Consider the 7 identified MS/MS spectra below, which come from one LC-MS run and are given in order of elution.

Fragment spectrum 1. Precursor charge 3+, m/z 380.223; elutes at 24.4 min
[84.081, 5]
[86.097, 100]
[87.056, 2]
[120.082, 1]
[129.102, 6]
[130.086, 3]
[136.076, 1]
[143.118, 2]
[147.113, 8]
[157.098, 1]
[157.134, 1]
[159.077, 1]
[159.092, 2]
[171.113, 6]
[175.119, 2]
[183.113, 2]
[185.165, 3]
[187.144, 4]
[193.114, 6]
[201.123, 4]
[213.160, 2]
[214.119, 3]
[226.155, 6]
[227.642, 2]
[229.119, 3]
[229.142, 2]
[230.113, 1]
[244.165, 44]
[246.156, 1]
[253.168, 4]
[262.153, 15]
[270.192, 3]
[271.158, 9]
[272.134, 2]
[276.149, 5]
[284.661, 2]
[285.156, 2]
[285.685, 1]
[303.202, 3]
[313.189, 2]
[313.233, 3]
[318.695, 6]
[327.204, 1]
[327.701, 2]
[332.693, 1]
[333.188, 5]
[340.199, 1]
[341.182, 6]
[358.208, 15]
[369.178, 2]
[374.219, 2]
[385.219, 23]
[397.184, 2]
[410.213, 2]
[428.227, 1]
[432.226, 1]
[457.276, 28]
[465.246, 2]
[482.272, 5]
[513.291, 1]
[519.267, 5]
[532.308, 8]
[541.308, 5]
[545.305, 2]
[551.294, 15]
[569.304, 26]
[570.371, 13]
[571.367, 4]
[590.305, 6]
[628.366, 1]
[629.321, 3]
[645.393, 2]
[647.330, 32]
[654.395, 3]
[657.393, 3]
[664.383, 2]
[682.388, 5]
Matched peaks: 147.113 [y1 +K]; 244.165 [y2 +P]; 358.208 [y3 +N]; 457.276 [y4 +V]; 229.142 [y4^2]; 285.685 [y5^2 +L]; 657.393 [y6 +S]; 513.291 [y9^2 +RDP]; 270.192 [b2 +LR]; 385.219 [b3 +D]; 193.114 [b3^2]; 482.272 [b4 +P]; 569.304 [b5 +S]; 285.156 [b5^2]; 682.388 [b6 +L]; 129.102 [y1-H2O]; 130.086 [y1-NH3]; 226.155 [y2-H2O]; 340.199 [y3-H2O]; 341.182 [y3-NH3]; 253.168 [b2-NH3]; 465.246 [b4-NH3]; 551.294 [b5-H2O]; 276.149 [b5-H2O^2]; 664.383 [b6-H2O]; 332.693 [b6-H2O^2]; 333.188 [b6-NH3^2]; 541.308 [a5]; 654.395 [a6]; 374.219 [prec-H2O^3]; 183.113 [int. SL-H2O]; 185.165 [int. LV-CO]; 201.123 [int. SL]; 213.160 [int. LV]; 214.119 [int. VN]; 272.134 [int. RD]; 327.204 [int. LVN]; 84.081 [immonium K-NH3]; 86.097 [immonium L/I]; 87.056 [immonium N]
Putative peptide: LRDPSLVNPK (0.99)
Theoretical neutral mass: 1137.6506 Da
Observed mass: 1137.647 Da

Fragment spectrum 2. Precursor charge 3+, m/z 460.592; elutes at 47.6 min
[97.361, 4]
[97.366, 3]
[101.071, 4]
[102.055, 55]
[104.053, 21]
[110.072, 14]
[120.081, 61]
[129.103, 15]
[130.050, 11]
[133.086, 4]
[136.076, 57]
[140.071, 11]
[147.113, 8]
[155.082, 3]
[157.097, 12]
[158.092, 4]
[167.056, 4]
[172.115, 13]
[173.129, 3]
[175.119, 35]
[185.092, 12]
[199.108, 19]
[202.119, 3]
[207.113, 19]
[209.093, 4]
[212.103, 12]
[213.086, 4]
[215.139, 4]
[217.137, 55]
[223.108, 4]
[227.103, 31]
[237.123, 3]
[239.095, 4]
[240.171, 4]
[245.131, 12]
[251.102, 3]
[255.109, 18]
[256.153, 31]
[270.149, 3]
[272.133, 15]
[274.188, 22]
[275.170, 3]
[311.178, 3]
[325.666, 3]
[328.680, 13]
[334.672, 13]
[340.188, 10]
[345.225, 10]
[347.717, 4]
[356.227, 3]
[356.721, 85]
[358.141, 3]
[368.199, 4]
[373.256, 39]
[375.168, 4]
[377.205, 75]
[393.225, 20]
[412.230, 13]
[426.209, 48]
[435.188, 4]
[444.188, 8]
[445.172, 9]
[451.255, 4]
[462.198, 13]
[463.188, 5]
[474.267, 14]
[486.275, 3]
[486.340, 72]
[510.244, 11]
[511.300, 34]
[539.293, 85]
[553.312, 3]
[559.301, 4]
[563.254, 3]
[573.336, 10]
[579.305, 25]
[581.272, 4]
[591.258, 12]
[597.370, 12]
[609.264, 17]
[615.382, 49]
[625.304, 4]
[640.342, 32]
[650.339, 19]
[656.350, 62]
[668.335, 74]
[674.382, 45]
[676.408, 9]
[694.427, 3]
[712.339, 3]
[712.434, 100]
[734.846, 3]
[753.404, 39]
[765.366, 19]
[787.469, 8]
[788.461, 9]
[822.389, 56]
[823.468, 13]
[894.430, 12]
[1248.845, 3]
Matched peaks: 175.119 [y1 +R]; 274.188 [y2 +V]; 373.256 [y3 +V]; 486.340 [y4 +L]; 615.382 [y5 +E]; 712.434 [y6 +P]; 356.721 [y6^2]; 272.133 [b2 +DR]; 426.209 [b4 +PG]; 539.293 [b5 +I]; 270.149 [b5^2]; 668.335 [b6 +E]; 334.672 [b6^2]; 894.430 [b8 +PE]; 158.092 [y1-NH3]; 356.227 [y3-NH3]; 597.370 [y5-H2O]; 694.427 [y6-H2O]; 347.717 [y6-H2O^2]; 823.468 [y7-H2O]; 255.109 [b2-NH3]; 325.666 [b6-H2O^2]; 511.300 [a5]; 640.342 [a6]; 340.188 [int. IEP]; 102.055 [immonium E]
Putative peptide: DRPGIEPELVVR (0.99)
Theoretical neutral mass: 1378.7569 Da
Observed mass: 1378.754 Da
Further peaks fit a co-eluting peptide: QTYSFPPFHGAK, charge 3, m/z 460.56; its peaks: 147.113 [y1]; 275.170 [y3]; 412.230 [y4]; 559.301 [y5]; 656.350 [y6]; 753.404 [y7]

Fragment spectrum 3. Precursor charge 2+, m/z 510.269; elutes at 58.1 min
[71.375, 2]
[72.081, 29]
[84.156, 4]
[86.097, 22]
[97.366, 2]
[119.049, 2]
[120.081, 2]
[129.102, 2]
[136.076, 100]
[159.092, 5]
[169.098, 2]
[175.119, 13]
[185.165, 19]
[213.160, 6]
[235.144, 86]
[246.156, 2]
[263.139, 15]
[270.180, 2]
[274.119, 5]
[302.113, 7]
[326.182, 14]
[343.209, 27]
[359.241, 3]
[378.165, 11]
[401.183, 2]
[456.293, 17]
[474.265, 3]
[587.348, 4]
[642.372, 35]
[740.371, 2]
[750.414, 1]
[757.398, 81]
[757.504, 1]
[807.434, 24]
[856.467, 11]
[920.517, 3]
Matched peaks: 175.119 [y1 +R]; 246.156 [y2 +A]; 343.209 [y3 +P]; 456.293 [y4 +L]; 642.372 [y5 +W]; 757.398 [y6 +D]; 856.467 [y7 +V]; 263.139 [b2 +YV]; 378.165 [b3 +D]; 326.182 [y3-NH3]; 740.371 [y6-NH3]; 235.144 [a2]; 169.098 [int. PA]; 274.119 [int. DW-CO]; 302.113 [int. DW]; 401.183 [int. VDW]; 72.081 [immonium V]; 86.097 [immonium L/I]; 136.076 [immonium Y]; 159.092 [immonium W]
Putative peptide: YVDWLPAR (0.99)
Theoretical neutral mass: 1018.5236 Da
Observed mass: 1018.523 Da

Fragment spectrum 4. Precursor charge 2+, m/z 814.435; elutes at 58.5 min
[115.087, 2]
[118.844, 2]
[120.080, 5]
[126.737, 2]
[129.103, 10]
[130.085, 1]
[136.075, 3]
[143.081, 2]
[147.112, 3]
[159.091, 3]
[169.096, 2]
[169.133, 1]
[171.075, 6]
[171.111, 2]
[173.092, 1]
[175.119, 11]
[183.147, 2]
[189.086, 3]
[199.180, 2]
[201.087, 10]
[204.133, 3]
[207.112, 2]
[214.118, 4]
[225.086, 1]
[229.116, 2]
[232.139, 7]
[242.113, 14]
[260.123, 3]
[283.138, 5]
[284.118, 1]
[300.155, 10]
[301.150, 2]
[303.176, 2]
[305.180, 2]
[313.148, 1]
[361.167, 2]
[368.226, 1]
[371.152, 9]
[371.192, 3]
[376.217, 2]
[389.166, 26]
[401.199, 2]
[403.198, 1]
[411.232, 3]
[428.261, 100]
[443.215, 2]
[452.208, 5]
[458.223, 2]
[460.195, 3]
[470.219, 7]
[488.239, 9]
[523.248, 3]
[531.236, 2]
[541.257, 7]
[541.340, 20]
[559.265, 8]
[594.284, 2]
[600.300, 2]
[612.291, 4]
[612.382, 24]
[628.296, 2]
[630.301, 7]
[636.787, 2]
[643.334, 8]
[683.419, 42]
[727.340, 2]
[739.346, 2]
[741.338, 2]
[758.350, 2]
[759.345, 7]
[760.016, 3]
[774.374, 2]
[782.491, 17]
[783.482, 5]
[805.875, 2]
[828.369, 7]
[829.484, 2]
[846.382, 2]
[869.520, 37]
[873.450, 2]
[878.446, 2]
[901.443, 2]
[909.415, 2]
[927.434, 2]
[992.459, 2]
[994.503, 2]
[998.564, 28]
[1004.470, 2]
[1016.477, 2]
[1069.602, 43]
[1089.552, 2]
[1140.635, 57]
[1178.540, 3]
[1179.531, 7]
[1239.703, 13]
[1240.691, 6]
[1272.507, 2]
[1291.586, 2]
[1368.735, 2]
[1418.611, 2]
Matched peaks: 175.119 [y1 +R]; 232.139 [y2 +G]; 428.261 [y4 +PV]; 541.340 [y5 +I]; 612.382 [y6 +A]; 683.419 [y7 +A]; 782.491 [y8 +V]; 869.520 [y9 +S]; 998.564 [y10 +E]; 1069.602 [y11 +A]; 1140.635 [y12 +A]; 1239.703 [y13 +V]; 1368.735 [y14 +E]; 189.086 [b2 +ST]; 260.123 [b3 +A]; 389.166 [b4 +E]; 488.239 [b5 +V]; 559.265 [b6 +A]; 630.301 [b7 +A]; 759.345 [b8 +E]; 846.382 [b9 +S]; 1016.477 [b11 +VA]; 411.232 [y4-NH3]; 171.075 [b2-H2O]; 242.113 [b3-H2O]; 371.152 [b4-H2O]; 470.219 [b5-H2O]; 541.257 [b6-H2O]; 612.291 [b7-H2O]; 741.338 [b8-H2O]; 828.369 [b9-H2O]; 927.434 [b10-H2O]; 115.087 [int. AA-CO]; 143.081 [int. AA]; 171.111 [int. VA]; 173.092 [int. TA]; 201.087 [int. AE]; 229.116 [int. EV]; 300.155 [int. AEV]; 371.192 [int. AEVA]; 401.199 [int. TAEV]
Putative peptide: STAEVAAESVAAIPVGR (0.99)
Theoretical neutral mass: 1626.8577 Da
Observed mass: 1626.855 Da

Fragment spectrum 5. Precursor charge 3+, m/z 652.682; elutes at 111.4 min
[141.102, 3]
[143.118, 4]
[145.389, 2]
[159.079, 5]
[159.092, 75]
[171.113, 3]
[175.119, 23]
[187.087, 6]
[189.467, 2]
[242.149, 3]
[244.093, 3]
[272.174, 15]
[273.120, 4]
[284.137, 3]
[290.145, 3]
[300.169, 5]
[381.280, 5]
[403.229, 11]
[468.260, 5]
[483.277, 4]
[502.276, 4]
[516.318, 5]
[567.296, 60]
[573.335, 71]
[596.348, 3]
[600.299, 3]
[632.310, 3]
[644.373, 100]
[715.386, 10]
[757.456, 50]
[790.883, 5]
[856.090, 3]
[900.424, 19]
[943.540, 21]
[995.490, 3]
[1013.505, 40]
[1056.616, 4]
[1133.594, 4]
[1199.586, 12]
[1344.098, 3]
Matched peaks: 175.119 [y1 +R]; 290.145 [y2 +D]; 403.229 [y3 +L]; 516.318 [y4 +L]; 573.335 [y5 +G]; 644.373 [y6 +A]; 757.456 [y7 +L]; 943.540 [y8 +W]; 1056.616 [y9 +L]; 244.093 [b3 +GDA]; 900.424 [b9]; 1013.505 [b10 +L]; 1199.586 [b11 +W]; 600.299 [b11^2]; 273.120 [y2-NH3]; 995.490 [b10-H2O]; 143.118 [int. GL-CO]; 171.113 [int. GL]; 242.149 [int. LAG]; 272.174 [int. LW-CO]; 284.137 [int. PW]; 300.169 [int. LW]; 468.260 [int. PWAL]; 159.092 [immonium W]
Putative peptide: GDASSKPWALWLAGLLDR (0.99)
Theoretical neutral mass: 1955.0265 Da
Observed mass: 1955.024 Da

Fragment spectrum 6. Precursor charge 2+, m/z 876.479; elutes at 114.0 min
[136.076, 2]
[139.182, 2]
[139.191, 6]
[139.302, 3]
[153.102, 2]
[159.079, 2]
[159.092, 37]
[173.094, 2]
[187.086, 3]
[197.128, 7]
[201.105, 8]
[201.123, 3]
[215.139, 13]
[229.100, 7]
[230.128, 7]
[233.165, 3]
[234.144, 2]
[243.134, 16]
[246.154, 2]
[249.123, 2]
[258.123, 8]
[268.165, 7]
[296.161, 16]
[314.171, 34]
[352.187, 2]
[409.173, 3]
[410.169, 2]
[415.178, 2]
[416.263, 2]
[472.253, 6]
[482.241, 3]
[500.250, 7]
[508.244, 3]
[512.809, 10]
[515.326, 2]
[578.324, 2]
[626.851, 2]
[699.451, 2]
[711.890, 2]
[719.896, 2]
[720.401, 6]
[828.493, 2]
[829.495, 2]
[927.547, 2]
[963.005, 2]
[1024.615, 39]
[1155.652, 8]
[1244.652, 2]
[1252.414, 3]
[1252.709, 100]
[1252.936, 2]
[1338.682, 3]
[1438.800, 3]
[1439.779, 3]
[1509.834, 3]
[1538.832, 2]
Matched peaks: 416.263 [y4]; 515.326 [y5 +V]; 699.451 [y7 +AL]; 828.493 [y8 +E]; 1024.615 [y10 +PV]; 512.809 [y10^2]; 1155.652 [y11 +M]; 578.324 [y11^2]; 1252.709 [y12 +P]; 626.851 [y12^2]; 1438.800 [y13 +W]; 719.896 [y13^2]; 1509.834 [y14 +A]; 243.134 [b2 +EI]; 314.171 [b3 +A]; 500.250 [b4 +W]; 296.161 [b3-H2O]; 482.241 [b4-H2O]; 215.139 [a2]; 472.253 [a4]; 197.128 [int. PV]; 201.105 [int. PM-CO]; 229.100 [int. PM]; 230.128 [int. AW-CO]; 258.123 [int. AW]; 415.178 [int. WPM]; 159.092 [immonium W]; 829.495 [y8 M+1]
Putative peptide: EIAWPMPVEALVALGR (0.99)
Theoretical neutral mass: 1750.9440 Da
Observed mass: 1750.943 Da

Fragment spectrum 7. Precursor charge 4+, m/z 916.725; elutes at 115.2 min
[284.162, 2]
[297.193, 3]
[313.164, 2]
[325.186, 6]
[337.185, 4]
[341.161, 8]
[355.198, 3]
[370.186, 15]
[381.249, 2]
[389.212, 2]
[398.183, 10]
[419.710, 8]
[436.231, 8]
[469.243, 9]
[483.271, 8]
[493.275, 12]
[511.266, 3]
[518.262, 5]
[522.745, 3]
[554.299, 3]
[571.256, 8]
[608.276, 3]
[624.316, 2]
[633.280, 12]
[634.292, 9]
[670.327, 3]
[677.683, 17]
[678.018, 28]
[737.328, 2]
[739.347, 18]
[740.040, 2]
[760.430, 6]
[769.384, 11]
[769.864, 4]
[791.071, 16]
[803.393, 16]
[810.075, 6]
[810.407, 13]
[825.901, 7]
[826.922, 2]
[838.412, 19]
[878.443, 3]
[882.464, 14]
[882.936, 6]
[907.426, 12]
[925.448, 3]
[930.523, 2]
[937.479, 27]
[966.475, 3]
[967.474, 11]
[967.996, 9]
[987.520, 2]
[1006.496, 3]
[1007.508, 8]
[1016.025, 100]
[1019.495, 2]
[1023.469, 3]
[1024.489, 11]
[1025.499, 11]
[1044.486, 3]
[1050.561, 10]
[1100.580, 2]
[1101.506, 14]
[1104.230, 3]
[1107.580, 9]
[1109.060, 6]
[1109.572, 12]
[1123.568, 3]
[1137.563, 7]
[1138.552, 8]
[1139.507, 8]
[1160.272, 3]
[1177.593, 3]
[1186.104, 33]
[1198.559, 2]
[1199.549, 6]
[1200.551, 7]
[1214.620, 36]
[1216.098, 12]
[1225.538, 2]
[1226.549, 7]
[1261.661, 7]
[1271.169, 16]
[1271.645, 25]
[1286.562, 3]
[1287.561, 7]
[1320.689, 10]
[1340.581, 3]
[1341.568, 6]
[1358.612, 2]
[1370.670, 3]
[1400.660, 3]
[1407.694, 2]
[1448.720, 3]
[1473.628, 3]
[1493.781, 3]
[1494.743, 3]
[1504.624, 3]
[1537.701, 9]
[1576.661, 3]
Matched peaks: 436.231 [y3 +FNR]; 608.276 [y5 +GD]; 737.328 [y6 +E]; 907.426 [y8 +GL]; 1044.486 [y9 +H]; 522.745 [y9^2]; 1101.506 [y10 +G]; 1400.660 [y13 +EAV]; 1537.701 [y14 +H]; 825.901 [y15^2 +L]; 1016.025 [y19^2]; 677.683 [y19^3]; 1109.060 [y20^2 +W]; 1137.563 [y21^2 +G]; 1186.104 [y22^2 +P]; 791.071 [y22^3]; 1214.620 [y23^2 +G]; 810.075 [y23^3]; 1271.169 [y24^2 +L]; 1320.689 [y25^2 +V]; 284.162 [b3 +SVP]; 355.198 [b4 +A]; 810.407 [b9]; 925.448 [b10 +D]; 1123.568 [b12 +VV]; 1007.508 [y19-NH3^2]; 1177.593 [y22-NH3^2]; 337.185 [b4-H2O]; 1006.496 [b11-H2O]; 325.186 [int. PAGV]; 341.161 [int. PGW]; 381.249 [int. PGIL]; 398.183 [int. GPGW]; 493.275 [int. LLHE]; 571.256 [int. PAGVMD]; 678.018 [y19^3 M+1]
Putative peptide: SVPAPAGVMDVVLGPGWPGILLHEAVGHGLEGDFNR (0.99)
Theoretical neutral mass: 3662.8668 Da
Observed mass: 3662.871 Da

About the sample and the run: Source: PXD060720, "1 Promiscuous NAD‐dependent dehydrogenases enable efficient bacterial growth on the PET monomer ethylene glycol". organism=Paracoccus denitrificans SD1. The sample: material: cells. The protease used was trypsin. Fragmentation by HCD; spectra measured on Orbitrap Exploris 480.